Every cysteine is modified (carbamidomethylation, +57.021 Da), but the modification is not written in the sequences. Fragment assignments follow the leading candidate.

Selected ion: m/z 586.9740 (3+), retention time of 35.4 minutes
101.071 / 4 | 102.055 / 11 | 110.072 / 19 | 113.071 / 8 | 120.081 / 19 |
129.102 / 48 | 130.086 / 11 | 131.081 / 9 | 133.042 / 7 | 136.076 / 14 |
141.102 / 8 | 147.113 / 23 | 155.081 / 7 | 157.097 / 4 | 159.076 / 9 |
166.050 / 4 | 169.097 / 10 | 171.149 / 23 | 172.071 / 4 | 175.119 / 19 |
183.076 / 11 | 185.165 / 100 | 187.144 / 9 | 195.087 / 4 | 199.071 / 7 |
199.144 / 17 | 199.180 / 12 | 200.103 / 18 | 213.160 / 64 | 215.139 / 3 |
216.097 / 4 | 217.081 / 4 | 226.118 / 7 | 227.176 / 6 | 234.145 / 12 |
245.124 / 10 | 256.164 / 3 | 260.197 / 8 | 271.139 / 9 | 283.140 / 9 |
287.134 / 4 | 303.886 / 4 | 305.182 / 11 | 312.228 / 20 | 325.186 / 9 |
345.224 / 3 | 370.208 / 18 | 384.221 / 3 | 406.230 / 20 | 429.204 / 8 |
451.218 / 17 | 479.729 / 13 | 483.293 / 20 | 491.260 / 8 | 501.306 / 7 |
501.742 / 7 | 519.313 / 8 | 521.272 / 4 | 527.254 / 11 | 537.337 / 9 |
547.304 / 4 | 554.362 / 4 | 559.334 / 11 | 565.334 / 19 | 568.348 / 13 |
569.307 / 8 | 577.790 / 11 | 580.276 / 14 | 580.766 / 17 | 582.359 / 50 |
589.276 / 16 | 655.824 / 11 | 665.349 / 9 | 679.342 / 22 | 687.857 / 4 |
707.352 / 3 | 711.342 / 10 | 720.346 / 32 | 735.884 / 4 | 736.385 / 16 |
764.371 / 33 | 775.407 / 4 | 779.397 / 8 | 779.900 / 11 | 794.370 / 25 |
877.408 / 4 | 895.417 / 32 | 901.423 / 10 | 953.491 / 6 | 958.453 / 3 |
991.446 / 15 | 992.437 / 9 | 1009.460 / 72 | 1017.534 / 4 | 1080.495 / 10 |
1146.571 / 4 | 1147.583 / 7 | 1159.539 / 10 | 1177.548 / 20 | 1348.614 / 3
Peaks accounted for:
| m/z | ion |
|---|---|
| 147.11 | y1 |
| 234.15 | y2 |
| 305.18 | y3 |
| 406.23 | y4 |
| 519.31 | y5 |
| 679.34 | y6 |
| 794.37 | y7 |
| 895.42 | y8 |
| 1009.46 | y9 |
| 1080.50 | y10 |
| 1177.55 | y11 |
| 589.28 | y11(2+) |
| 1348.61 | y13 |
| 213.16 | b2 |
| 312.23 | b3 |
| 582.36 | b6 |
| 129.10 | y1-H2O |
| 130.09 | y1-NH3 |
| 501.31 | y5-H2O |
| 877.41 | y8-H2O |
| 991.45 | y9-H2O |
| 992.44 | y9-NH3 |
| 1159.54 | y11-H2O |
| 580.28 | y11-H2O(2+) |
| 580.77 | y11-NH3(2+) |
| 565.33 | b6-NH3 |
| 185.17 | a2 |
| 554.36 | a6 |
| 131.08 | internal-AS-CO |
| 141.10 | internal-PA-CO |
| 157.10 | internal-VG |
| 159.08 | internal-AS |
| 169.10 | internal-PA |
| 171.15 | internal-VV-CO |
| 172.07 | internal-GN |
| 187.14 | internal-LT-CO |
| 199.07 | internal-TN[+0.9840]-H2O |
| 199.14 | internal-VV |
| 215.14 | internal-LT |
| 216.10 | internal-NT |
| 217.08 | internal-TN[+0.9840] |
| 256.16 | internal-VVG |
| 271.14 | internal-VGN |
| 283.14 | internal-NPA |
| 287.13 | internal-ANT |
| 370.21 | internal-VVGN |
| 133.04 | imm. C(cam) |
Rank 1: VIVVGNPANTN[+0.9840]CLTASK, secure
Mods: deamidation on N11
Error: +1.1 ppm
Share of listed intensity explained: 61%
Cleavages seen: 14 of 16
From protein: Malate dehydrogenase, cytoplasmic (MDH1, P40925)
Species: Homo sapiens
Order taken from the database: V1-I2, G5-N6

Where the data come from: Derived from Homo sapiens. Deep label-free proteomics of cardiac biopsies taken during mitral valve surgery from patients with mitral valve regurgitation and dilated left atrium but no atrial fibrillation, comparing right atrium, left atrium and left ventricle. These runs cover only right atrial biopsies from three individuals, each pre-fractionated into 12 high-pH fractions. Sample conditions: material: right atrium biopsy; clinical group: mitral valve regurgitation; fraction: 7. Enzyme: trypsin. The mass spectrometer used was Q Exactive, with HCD as the fragmentation method.